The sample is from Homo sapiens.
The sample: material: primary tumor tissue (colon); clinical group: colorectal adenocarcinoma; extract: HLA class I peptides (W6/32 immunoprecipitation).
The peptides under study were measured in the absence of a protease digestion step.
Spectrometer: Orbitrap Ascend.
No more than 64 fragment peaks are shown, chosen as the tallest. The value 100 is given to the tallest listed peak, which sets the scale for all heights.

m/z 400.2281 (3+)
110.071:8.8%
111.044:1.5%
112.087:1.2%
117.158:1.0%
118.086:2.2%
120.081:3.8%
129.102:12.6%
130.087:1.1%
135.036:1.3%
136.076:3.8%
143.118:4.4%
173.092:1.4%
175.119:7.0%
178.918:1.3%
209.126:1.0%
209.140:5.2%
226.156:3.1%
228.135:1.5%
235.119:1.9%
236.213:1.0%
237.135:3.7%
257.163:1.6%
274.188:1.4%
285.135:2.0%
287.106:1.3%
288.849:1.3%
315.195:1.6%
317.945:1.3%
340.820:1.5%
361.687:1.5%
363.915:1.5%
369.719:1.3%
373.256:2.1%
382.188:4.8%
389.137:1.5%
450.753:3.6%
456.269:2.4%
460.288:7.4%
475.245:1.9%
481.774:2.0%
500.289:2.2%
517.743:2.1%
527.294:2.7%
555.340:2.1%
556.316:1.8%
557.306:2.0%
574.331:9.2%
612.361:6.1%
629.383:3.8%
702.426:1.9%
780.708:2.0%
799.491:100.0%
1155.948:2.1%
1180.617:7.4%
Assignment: HVYPKNSVVR [99%]
Modifications: none; Monoisotopic mass: 1197.6618 Da; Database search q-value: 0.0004; Protein match: Acyl-coenzyme A diphosphatase NUDT19 (NUDT19, A8MXV4); Protein positions: 362-371; Species: Homo sapiens
Assigned peaks: 574.331 [y5], 110.071 [imm. H], 460.288 [y4], 175.119 [y1], 209.140 [a2], 382.188 [b3-H2O], 136.076 [imm. Y], 237.135 [b2], 226.156 [int PK], 373.256 [y3], 557.306 [y5-NH3], 481.774 [y8++], 702.426 [y6], 556.316 [y5-H2O], 257.163 [y2-NH3], 361.687 [b6-NH3++], 274.188 [y2], 112.087 [imm. R-NH3]